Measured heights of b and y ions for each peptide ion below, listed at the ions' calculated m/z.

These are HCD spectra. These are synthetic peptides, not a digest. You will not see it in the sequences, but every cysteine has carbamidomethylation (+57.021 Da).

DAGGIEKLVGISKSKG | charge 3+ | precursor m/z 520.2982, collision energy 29
187.071  0.320 [b2]
204.134  0.026 [y2]
244.093  0.066 [b3]
253.650  0.045 [y5^2]
291.166  0.056 [y3]
301.114  0.093 [b4]
310.192  0.041 [y6^2]
336.172  0.020 [b7^2]
338.703  0.141 [y7^2]
388.237  0.066 [y8^2]
392.714  0.034 [b8^2]
414.198  0.034 [b5]
419.261  0.042 [y4]
442.248  0.016 [b9^2]
444.779  0.014 [y9^2]
470.759  0.019 [b10^2]
506.293  0.221 [y5]
508.827  0.049 [y10^2]
543.241  0.032 [b6]
573.348  0.165 [y11^2]
619.377  0.046 [y6]
629.890  0.088 [y12^2]
658.401  0.179 [y13^2]
671.336  0.086 [b7]
676.399  0.366 [y7]
686.912  1.000 [y14^2]
722.430  0.016 [y15^2]
775.467  0.055 [y8]
784.420  0.174 [b8]
883.488  0.031 [b9]
888.551  0.026 [y9]
940.510  0.052 [b10]
1053.594  0.005 [b11]

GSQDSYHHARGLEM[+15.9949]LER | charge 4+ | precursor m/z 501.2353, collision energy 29
145.061  0.213 [b2]
175.119  0.100 [y1]
388.146  0.015 [b4]
388.154  0.015 [b7^2]
409.880  0.108 [y10^3]
417.246  0.020 [y3]
455.567  0.085 [y11^3]
509.921  0.067 [y12^3]
538.932  0.219 [y13^3]
545.787  0.116 [y9^2]
564.281  0.030 [y4]
577.274  1.000 [y14^3]
619.960  0.475 [y15^3]
648.971  0.025 [y16^3]
682.846  0.188 [y11^2]
764.378  0.040 [y12^2]

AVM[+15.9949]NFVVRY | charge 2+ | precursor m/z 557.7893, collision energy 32
171.113  0.355 [b2]
182.081  0.059 [y1]
318.148  0.187 [b3]
338.182  0.342 [y2]
342.197  0.011 [y5^2]
437.251  0.429 [y3]
467.252  0.011 [b8^2]
472.737  0.129 [y7^2]
522.271  0.025 [y8^2]
536.319  0.695 [y4]
579.260  0.073 [b5]
678.328  0.010 [b6]
683.388  0.439 [y5]
797.430  1.000 [y6]
933.497  0.010 [b8]
944.466  0.587 [y7]

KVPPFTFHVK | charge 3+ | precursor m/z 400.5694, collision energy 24
147.113  0.099 [y1]
211.642  0.012 [b4^2]
228.171  0.068 [b2]
246.181  0.050 [y2]
265.658  0.030 [y4^2]
285.176  0.013 [b5^2]
316.182  0.068 [y5^2]
325.223  0.097 [b3]
335.700  0.011 [b6^2]
383.240  0.094 [y3]
389.716  0.022 [y6^2]
422.276  0.209 [b4]
438.242  0.094 [y7^2]
477.763  0.188 [b8^2]
486.769  1.000 [y8^2]
527.298  0.015 [b9^2]
530.309  0.229 [y4]
536.303  0.038 [y9^2]
569.345  0.117 [b5]
631.356  0.376 [y5]
670.392  0.025 [b6]
778.425  0.082 [y6]
817.461  0.010 [b7]
875.477  0.105 [y7]

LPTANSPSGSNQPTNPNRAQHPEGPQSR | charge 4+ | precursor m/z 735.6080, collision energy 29
175.119  0.025 [y1]
211.144  0.161 [b2]
312.192  0.091 [b3]
383.229  0.064 [b4]
385.693  0.446 [y7^2]
454.223  0.079 [y8^2]
491.915  0.023 [y13^3]
497.272  0.090 [b5]
529.929  0.025 [y14^3]
544.284  0.117 [y5]
584.304  0.135 [b6]
595.963  0.316 [y16^3]
673.326  0.054 [y6]
676.663  0.045 [y18^3]
724.018  0.127 [b21^3]
724.681  0.088 [y20^3]
737.369  0.268 [y13^2]
753.692  0.059 [y21^3]
768.389  0.034 [b8]
770.379  0.330 [y7]
786.043  0.765 [y22^3]
794.390  0.173 [y14^2]
799.383  0.045 [b23^3]
815.053  0.259 [y23^3]
844.914  0.097 [y15^2]
853.068  0.233 [y24^3]
876.747  0.184 [y25^3]
893.427  1.000 [b26^3]
893.441  1.000 [y16^2]
907.438  0.043 [y8]
910.429  0.254 [y26^3]
912.442  0.064 [b10]
942.780  0.089 [y27^3]
957.470  0.030 [y17^2]
1014.491  0.042 [y18^2]
1016.993  0.055 [b20^2]
1026.485  0.050 [b11]
1085.523  0.109 [b21^2]
1086.518  0.092 [y20^2]
1154.544  0.077 [b12]
1178.561  0.066 [y22^2]

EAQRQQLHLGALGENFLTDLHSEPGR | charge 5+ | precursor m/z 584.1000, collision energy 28
175.119  0.187 [y1]
329.193  0.218 [y3]
341.667  0.218 [y6^2]
371.186  0.032 [b6^2]
375.528  0.032 [y10^3]
398.209  0.202 [y7^2]
455.723  0.122 [y8^2]
458.236  0.074 [y4]
496.257  0.096 [b8^2]
506.246  1.000 [y9^2]
511.271  0.091 [b14^3]
545.268  0.352 [y5]
552.799  0.113 [b9^2]
562.788  0.830 [y10^2]
581.310  0.213 [b10^2]
598.308  0.053 [b16^3]
613.305  0.037 [b5]
616.828  0.635 [b11^2]
636.323  0.203 [y11^2]
673.370  0.506 [b12^2]
682.327  0.252 [y6]
688.348  0.036 [y19^3]
701.881  0.474 [b13^2]
766.402  0.560 [b14^2]
791.408  0.145 [b21^3]
795.411  0.117 [y7]
811.415  0.053 [y22^3]
823.424  0.671 [b15^2]
854.448  0.121 [b7]
863.433  0.160 [b23^3]
863.449  0.160 [y23^3]
896.958  0.131 [b16^2]
910.438  0.066 [y8]
963.489  0.035 [y18^2]
991.507  0.030 [b8]
1011.485  0.094 [y9]
1104.591  0.042 [b9]

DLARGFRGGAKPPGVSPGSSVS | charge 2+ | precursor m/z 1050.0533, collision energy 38
205.118  0.052 [y2]
229.118  0.164 [b2]
456.257  0.221 [b4]
533.257  0.637 [y6]
565.315  0.096 [b11^2]
613.841  0.142 [b12^2]
620.289  0.260 [y7]
662.368  0.126 [b13^2]
690.878  0.120 [b14^2]
740.413  0.149 [b15^2]
783.929  0.167 [b16^2]
873.431  0.177 [y10]
935.998  0.078 [y20^2]
947.998  0.117 [b20^2]
970.484  0.920 [y11]
992.540  1.000 [y21^2]
1001.528  0.657 [b10]
1129.623  0.180 [b11]

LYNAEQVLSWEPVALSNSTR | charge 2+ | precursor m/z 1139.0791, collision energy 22
175.119  0.041 [y1]
276.167  0.016 [y2]
363.199  0.043 [y3]
391.198  0.041 [b3]
462.235  0.043 [b4]
477.242  0.055 [y4]
564.274  0.256 [y5]
591.277  0.086 [b5]
677.358  0.162 [y6]
719.336  0.133 [b6]
748.395  0.208 [y7]
818.404  0.342 [b7]
931.488  0.347 [b8]
944.516  1.000 [y9]
1001.005  0.048 [y18^2]
1018.520  0.175 [b9]
1073.559  0.694 [y10]
1204.600  0.148 [b10]
1259.638  0.403 [y11]
1333.642  0.408 [b11]
1346.670  0.699 [y12]
1459.754  0.502 [y13]
1529.763  0.079 [b13]
1558.822  0.154 [y14]
1600.801  0.060 [b14]
1686.881  0.079 [y15]
1713.885  0.068 [b15]
1800.917  0.015 [b16]
1815.924  0.057 [y16]

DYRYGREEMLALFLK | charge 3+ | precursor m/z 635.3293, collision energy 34
147.113  0.750 [y1]
260.197  0.366 [y2]
279.098  0.016 [b2]
406.196  0.032 [b6^2]
407.265  0.087 [y3]
435.199  0.033 [b3]
470.717  0.019 [b7^2]
520.349  0.021 [y4]
535.239  0.083 [b8^2]
591.386  0.029 [y5]
600.759  0.063 [b9^2]
653.863  0.023 [y11^2]
657.301  0.152 [b10^2]
692.819  0.727 [b11^2]
704.471  0.022 [y6]
749.361  1.000 [b12^2]
822.896  0.875 [b13^2]
835.511  0.015 [y7]
879.438  0.211 [b14^2]